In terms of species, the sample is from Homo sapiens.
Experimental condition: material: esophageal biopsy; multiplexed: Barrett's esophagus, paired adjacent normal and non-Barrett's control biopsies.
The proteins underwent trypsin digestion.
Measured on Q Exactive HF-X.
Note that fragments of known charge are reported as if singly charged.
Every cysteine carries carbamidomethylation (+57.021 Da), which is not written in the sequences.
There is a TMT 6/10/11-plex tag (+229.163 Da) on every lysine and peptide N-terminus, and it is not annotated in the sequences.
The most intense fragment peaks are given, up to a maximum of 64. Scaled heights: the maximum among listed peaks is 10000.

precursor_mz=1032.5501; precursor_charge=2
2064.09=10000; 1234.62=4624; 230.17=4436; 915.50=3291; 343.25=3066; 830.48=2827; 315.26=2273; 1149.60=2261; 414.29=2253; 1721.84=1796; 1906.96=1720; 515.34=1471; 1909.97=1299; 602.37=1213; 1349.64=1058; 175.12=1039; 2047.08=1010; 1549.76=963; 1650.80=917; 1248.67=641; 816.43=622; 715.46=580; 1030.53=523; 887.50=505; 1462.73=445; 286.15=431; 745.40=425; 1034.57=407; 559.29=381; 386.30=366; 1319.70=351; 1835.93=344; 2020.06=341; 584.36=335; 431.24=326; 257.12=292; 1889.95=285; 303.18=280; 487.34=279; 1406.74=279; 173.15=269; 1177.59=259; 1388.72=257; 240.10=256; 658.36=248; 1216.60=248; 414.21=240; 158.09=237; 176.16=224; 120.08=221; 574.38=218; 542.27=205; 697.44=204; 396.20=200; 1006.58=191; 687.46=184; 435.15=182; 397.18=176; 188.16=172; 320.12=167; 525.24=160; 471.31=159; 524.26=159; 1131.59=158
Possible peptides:
  IATSLDGFDVASVQQQR	confident
Molecular formula: C86[13C]4H147N24[15N]O30
Bonds covered: 16 of 16
Organism: Homo sapiens
Observed mass: 2063.086 Da
Order not fixed by the main ion series: none
Fragment ions: imm F (120.08), y1-NH3 (158.09), y1 (175.12), intact tag (230.17), internal-QQ (257.12), y2-NH3 (286.15), y2 (303.18), a1 (315.26), internal-DGF (320.12), b1 (343.25), a2 (386.30), y3-NH3 (414.21), b2 (414.29), y3 (431.24), internal-DGFD (435.15), a3 (487.34), b3 (515.34), y4-NH3 (542.27), y4 (559.29), a4 (574.38), b4-H2O (584.36), b4 (602.37), y5 (658.36), a5 (687.46), b5-H2O (697.44), b5 (715.46), y6 (745.40), y7 (816.43), b6 (830.48), b7 (887.50), y8 (915.50), a8 (1006.58), y9 (1030.53), b8 (1034.57), b9-H2O (1131.59), b9 (1149.60), y10 (1177.59), y11-H2O (1216.60), y11 (1234.62), b10 (1248.67), b11 (1319.70), y12 (1349.64), b12-H2O (1388.72), b12 (1406.74), y13 (1462.73), y14 (1549.76), y15 (1650.80), y16 (1721.84), parent (2064.09)